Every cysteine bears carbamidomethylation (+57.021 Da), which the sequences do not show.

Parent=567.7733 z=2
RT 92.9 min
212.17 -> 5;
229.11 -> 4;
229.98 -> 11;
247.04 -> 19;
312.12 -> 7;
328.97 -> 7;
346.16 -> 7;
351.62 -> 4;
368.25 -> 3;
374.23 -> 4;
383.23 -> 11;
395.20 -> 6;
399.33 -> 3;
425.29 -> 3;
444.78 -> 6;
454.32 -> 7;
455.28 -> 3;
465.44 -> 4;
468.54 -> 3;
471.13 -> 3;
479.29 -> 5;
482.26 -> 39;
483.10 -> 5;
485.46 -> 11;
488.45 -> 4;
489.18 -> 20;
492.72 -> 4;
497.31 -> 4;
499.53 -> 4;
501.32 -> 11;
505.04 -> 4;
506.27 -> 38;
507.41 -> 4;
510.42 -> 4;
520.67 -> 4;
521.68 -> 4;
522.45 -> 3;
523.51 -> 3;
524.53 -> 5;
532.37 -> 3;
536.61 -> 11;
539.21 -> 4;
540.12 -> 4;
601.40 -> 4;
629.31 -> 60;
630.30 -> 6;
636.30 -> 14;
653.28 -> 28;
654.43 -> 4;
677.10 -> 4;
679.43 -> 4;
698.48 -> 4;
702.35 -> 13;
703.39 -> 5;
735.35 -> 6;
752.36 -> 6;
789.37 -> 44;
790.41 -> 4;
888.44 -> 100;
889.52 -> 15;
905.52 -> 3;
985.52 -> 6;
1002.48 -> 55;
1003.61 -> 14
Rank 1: WPVVFCVNN
How sure: firm, 99%
PTMs: only the fixed ones
Formula: C53H75N13O13S
Calculated mass: 1133.5328 Da
Bonds covered: 6 of 8
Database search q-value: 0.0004
Organism: Mesomycoplasma hyopneumoniae
Observed mass: 1133.532 Da
Termini: one end was not made by the enzyme
Residues the ladder does not order: W1-V3
Explained peaks:
- 229.11: y2-H2O
- 229.98: y2-NH3
- 247.04: y2
- 346.16: y3
- 383.23: b3
- 454.32: a4
- 482.26: b4
- 483.10: b4 isotope
- 489.18: y4-NH3
- 506.27: y4
- 507.41: y4 isotope
- 629.31: b5
- 630.30: b5 isotope
- 636.30: y5-NH3
- 653.28: y5
- 654.43: y5 isotope
- 735.35: y6-NH3
- 752.36: y6
- 789.37: b6
- 790.41: b6 isotope
- 888.44: b7
- 889.52: b7 isotope
- 985.52: b8-NH3
- 1002.48: b8
- 1003.61: b8 isotope

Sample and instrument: Species listed for the study: Mesomycoplasma hyopneumoniae 232 and Mycoplasma feriruminatoris. The sample: strain: 232; material: cells; medium: Hayflick medium without glucose with 0.5% sodium pyruvate; time: 48 h growth. The digestion used trypsin. Instrument: LTQ Orbitrap Velos (fragmentation by CID). MS2 resolution: low (0.5 m/z tolerance).